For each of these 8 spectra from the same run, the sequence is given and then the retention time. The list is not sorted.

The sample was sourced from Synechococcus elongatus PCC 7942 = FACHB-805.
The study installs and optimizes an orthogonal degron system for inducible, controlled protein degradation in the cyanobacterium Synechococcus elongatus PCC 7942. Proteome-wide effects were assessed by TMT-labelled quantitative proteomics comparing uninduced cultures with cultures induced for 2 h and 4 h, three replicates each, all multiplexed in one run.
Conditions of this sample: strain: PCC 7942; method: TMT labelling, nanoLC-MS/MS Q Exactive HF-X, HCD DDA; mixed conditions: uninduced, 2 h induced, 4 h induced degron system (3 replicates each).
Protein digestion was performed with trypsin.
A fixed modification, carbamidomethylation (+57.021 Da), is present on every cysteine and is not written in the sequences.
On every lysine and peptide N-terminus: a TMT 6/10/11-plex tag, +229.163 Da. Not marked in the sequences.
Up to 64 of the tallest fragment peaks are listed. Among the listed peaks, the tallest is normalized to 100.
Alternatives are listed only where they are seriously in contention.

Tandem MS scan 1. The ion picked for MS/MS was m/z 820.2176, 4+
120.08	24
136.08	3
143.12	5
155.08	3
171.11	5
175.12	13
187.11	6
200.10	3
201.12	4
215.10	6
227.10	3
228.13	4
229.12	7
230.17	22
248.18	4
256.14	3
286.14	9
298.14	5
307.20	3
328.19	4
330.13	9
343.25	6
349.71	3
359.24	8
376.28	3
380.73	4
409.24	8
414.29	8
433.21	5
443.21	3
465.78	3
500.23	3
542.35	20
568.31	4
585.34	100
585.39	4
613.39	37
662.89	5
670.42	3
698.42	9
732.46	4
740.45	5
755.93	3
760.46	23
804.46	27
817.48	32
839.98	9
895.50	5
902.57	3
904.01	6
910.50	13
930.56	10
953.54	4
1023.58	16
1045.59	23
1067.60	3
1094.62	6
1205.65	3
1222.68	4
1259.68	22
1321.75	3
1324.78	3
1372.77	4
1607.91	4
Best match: LAQAFGLDVDLVQAPWGKPLDPEAIR - confident, 98%
Fragment matches: 120.08: Imm-F, 143.12: int GL-CO, 171.11: int GL, 175.12: y1, 187.11: int DV-CO, 200.10: int AQ, 201.12: int LD-CO, 215.10: int DV, 227.10: int PE, 228.13: int VQ, 229.12: int LD, 230.17: intact tag, 286.14: int GLD, 298.14: int PEA, 328.19: int LDV, 330.13: int DVD, 343.25: b1, 359.24: y3, 414.29: b2, 433.21: int FGLD, 443.21: int LDVD, 542.35: b3, 568.31: y5-NH3, 585.34: y5, 585.39: a4, 613.39: b4, 662.89: y10++, 698.42: int PWGK, 732.46: a5, 755.93: y11++, 760.46: b5, 804.46: y12++, 817.48: b6, 839.98: y13++, 895.50: y14-NH3++, 902.57: a7, 904.01: y14++, 910.50: y8, 930.56: b7, 953.54: y15++, 1045.59: b8, 1067.60: y17++, 1222.68: y20-NH3++, 1259.68: b10, 1324.78: y10, 1372.77: b11, 1607.91: y12
Eluted at 99.0 min

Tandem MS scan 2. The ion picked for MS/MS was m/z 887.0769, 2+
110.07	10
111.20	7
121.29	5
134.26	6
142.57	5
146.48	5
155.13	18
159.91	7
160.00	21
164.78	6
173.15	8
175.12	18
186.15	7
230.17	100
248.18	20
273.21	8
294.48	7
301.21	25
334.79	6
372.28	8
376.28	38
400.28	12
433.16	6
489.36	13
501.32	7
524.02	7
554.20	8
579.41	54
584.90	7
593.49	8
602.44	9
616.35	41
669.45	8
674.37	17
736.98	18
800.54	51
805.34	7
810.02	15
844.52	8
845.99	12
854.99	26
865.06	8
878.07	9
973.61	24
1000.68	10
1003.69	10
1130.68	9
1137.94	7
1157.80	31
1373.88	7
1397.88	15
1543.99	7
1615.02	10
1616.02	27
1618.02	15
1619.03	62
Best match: AVTDKPTLIK - confident, 99%
Fragment matches: 230.17: intact tag, 273.21: a1, 301.21: b1, 372.28: a2, 376.28: y1, 400.28: b2, 489.36: y2, 501.32: b3, 579.41: y6++, 602.44: y3, 616.35: b4, 669.45: int KPTL, 736.98: y9++, 800.54: y5, 878.07: prec-H2O++, 973.61: b5, 1157.80: y6, 1373.88: y8, 1397.88: b9
Eluted at 44.4 min

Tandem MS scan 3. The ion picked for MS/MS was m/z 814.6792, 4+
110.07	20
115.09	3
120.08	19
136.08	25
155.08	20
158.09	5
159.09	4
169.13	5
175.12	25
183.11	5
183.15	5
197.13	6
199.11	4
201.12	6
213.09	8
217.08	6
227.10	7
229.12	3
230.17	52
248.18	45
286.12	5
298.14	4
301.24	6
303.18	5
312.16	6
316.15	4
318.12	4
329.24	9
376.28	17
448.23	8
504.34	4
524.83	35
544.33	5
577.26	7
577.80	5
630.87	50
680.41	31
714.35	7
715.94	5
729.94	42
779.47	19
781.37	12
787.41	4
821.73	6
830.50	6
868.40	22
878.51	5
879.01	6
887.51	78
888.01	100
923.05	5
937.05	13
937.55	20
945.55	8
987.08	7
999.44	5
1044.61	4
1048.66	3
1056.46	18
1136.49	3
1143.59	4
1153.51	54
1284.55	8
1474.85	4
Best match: VSQFKPDVVVTDVVMPGMSGFELCR - confident, 99%
Fragment matches: 120.08: Imm-F, 155.08: int PG, 158.09: y1-NH3, 175.12: y1, 183.11: int VT-H2O, 201.12: int VT, 213.09: int PD, 217.08: int TD, 230.17: intact tag, 286.12: int MPG, 298.14: int VTD-H2O, 301.24: a1, 312.16: int PDV, 316.15: int VTD, 318.12: y2-NH3, 329.24: b1, 448.23: y3, 524.83: b5++, 544.33: b3, 577.26: y10++, 630.87: b7++, 680.41: b8++, 729.94: b9++, 779.47: b10++, 781.37: y6, 868.40: y7, 878.51: b12-H2O++, 879.01: b12-NH3++, 887.51: b12++, 888.01: b12++ isotope, 937.05: b13++, 937.55: b13++ isotope, 999.44: y8, 1048.66: b5, 1056.46: y9, 1136.49: y10-NH3, 1153.51: y10, 1284.55: y11
Eluted at 89.7 min

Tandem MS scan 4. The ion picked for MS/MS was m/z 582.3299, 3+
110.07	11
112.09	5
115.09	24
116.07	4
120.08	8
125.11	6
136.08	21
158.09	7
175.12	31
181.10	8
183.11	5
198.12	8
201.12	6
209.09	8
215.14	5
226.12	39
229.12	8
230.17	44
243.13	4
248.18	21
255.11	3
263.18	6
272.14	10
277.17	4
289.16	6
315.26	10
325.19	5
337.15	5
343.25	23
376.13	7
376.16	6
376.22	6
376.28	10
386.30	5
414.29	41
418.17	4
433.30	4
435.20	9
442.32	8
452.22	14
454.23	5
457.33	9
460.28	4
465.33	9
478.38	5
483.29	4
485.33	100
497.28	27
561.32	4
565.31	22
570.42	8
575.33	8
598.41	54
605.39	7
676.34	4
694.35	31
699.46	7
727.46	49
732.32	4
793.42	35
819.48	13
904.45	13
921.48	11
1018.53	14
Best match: LAAIEPQVEIYNR - confident, 99%
Fragment matches: 112.09: Imm-R-NH3, 136.08: Imm-Y, 158.09: y1-NH3, 175.12: y1, 198.12: int PQ-CO, 201.12: int VE-CO, 215.14: int IE-CO, 226.12: int PQ, 229.12: int VE, 230.17: intact tag, 243.13: int IE, 272.14: y2-NH3, 289.16: y2, 315.26: a1, 325.19: int PQV, 343.25: b1, 386.30: a2, 414.29: b2, 435.20: y3-NH3, 452.22: y3, 454.23: int EPQV, 457.33: a3, 485.33: b3, 565.31: y4, 570.42: a4, 598.41: b4, 676.34: y5-H2O, 694.35: y5, 699.46: a5, 727.46: b5, 793.42: y6, 904.45: y7-NH3, 921.48: y7, 1018.53: y8
Eluted at 66.3 min

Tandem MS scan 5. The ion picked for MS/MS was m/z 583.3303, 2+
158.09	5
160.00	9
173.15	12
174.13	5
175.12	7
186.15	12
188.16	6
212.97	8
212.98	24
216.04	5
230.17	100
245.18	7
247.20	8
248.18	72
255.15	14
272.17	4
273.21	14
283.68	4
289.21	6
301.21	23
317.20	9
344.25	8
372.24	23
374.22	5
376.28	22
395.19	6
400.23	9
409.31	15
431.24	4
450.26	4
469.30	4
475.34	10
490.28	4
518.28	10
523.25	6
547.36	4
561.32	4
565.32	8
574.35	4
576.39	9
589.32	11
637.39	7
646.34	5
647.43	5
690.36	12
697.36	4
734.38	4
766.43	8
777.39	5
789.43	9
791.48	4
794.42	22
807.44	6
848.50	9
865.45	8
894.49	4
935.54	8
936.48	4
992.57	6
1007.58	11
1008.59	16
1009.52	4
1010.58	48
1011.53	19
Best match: AAPPAEQPR - confident, 99%
Fragment matches: 158.09: y1-NH3, 175.12: y1, 230.17: intact tag, 255.15: y2-NH3, 272.17: y2, 273.21: a1, 301.21: b1, 344.25: a2, 372.24: b2, 395.19: int PPAE, 400.23: y3, 469.30: b3, 523.25: int PPAEQ, 637.39: b5, 697.36: y6, 766.43: b6, 777.39: y7-NH3, 794.42: y7, 865.45: y8, 894.49: b7
Likely co-fragmented peptide: SGGSATVK [z=2] - 374.22: b2, 376.28: y1, 431.24: b3, 475.34: y2, 518.28: b4, 576.39: y3, 589.32: b5, 647.43: y4, 690.36: b6, 789.43: b7, 791.48: y6, 848.50: y7
Eluted at 18.3 min

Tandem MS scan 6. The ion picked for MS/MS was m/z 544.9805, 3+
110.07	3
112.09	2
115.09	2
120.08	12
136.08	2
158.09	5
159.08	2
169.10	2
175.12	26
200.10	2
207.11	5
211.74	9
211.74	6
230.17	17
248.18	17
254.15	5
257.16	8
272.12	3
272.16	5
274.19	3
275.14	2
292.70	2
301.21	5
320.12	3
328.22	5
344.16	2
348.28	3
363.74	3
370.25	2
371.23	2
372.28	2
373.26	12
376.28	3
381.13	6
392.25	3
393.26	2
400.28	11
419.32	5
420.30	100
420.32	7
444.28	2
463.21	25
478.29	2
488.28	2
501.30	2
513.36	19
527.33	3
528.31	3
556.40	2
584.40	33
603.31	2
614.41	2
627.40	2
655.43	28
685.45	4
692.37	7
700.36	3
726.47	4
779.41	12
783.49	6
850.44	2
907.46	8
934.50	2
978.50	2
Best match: AVLAAAGASFGDVVR - confident, 99%
Fragment matches: 112.09: Imm-R-NH3, 120.08: Imm-F, 158.09: y1-NH3, 159.08: int AS, 175.12: y1, 200.10: int AAG, 230.17: intact tag, 257.16: y2-NH3, 272.12: int GDV, 274.19: y2, 301.21: b1, 320.12: int FGD, 372.28: a2, 373.26: y3, 400.28: b2, 488.28: y4, 513.36: b3, 556.40: a4, 584.40: b4, 655.43: b5, 692.37: y6, 726.47: b6, 779.41: y7, 783.49: b7, 850.44: y8, 907.46: y9, 978.50: y10
Eluted at 69.4 min

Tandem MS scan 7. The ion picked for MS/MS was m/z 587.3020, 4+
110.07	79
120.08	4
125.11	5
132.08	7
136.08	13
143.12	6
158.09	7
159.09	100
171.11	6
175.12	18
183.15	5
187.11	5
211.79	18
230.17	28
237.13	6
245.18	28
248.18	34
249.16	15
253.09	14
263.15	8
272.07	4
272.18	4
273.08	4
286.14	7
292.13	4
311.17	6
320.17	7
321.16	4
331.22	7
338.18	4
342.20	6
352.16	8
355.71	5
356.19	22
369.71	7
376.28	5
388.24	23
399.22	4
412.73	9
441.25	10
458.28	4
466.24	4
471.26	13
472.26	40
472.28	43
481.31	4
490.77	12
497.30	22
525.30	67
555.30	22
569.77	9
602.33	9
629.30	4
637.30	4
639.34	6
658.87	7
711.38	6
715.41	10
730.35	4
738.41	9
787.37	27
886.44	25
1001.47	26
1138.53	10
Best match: TGHWLGLDVHDVGTYQYR - confident, 99%
Fragment matches: 110.07: Imm-H, 136.08: Imm-Y, 143.12: int LG-CO, 158.09: y1-NH3, 159.09: Imm-W, 171.11: int LG, 175.12: y1, 230.17: intact tag, 237.13: int VH, 253.09: int HD, 263.15: b3++, 286.14: int GLD, 292.13: int YQ, 320.17: y2-H2O, 321.16: y2-NH3, 331.22: b1, 338.18: y2, 352.16: int DVH, 356.19: b4++, 388.24: b2, 399.22: int LGLD, 412.73: b5++, 441.25: b6++, 466.24: y3, 497.30: a3, 525.30: b3, 555.30: b8++, 569.77: y9++, 629.30: y4, 711.38: b4, 730.35: y5, 787.37: y6, 886.44: y7, 1001.47: y8, 1138.53: y9
Eluted at 54.8 min

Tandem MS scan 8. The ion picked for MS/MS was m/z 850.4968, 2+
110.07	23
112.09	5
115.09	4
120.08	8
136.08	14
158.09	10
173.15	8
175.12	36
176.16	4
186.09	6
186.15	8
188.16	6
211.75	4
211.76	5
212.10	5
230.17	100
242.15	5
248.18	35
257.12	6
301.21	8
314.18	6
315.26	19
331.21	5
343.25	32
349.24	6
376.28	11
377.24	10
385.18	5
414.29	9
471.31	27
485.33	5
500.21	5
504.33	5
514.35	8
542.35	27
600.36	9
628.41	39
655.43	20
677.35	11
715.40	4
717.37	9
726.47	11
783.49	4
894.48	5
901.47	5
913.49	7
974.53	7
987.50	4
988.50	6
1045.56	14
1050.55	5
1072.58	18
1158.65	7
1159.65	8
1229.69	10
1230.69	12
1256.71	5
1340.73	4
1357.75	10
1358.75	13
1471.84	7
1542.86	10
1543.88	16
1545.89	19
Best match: LQAIAGSSDLAIGVR - confident, 99%
Fragment matches: 112.09: Imm-R-NH3, 158.09: y1-NH3, 175.12: y1, 230.17: intact tag, 242.15: int IAG, 314.18: y3-NH3, 315.26: a1, 331.21: y3, 343.25: b1, 471.31: b2, 514.35: a3, 542.35: b3, 628.41: y6, 655.43: b4, 726.47: b5, 783.49: b6, 974.53: y10, 1045.56: y11, 1072.58: b9, 1158.65: y12, 1159.65: y12 isotope, 1229.69: y13, 1230.69: y13 isotope, 1256.71: b11, 1357.75: y14, 1358.75: y14 isotope
Eluted at 68.4 min